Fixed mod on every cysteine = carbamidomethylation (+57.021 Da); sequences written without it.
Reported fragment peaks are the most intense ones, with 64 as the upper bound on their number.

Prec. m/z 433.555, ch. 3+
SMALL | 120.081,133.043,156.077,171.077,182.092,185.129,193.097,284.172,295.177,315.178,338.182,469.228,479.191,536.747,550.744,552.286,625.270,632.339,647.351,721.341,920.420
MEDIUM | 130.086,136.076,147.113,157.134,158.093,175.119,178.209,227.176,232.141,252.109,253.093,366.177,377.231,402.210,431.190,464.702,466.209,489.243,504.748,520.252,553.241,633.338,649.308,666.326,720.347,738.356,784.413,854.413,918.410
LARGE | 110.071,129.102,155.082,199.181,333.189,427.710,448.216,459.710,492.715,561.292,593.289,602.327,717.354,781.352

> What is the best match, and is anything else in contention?
INHNTSAIN[Deamidated]ASR
Confidence: confident, 99%

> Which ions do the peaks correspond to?
110.071 is imm. H | 158.093 is y1-NH3 | 175.119 is y1 | 315.178 is y3-H2O | 333.189 is y3 | 431.190 is y4-NH3 | 448.216 is y4 | 593.289 is y11²⁺ | 632.339 is y6 | 649.308 is b6-H2O | 720.347 is b7-H2O | 721.341 is b7-H2O M+1 | 738.356 is b7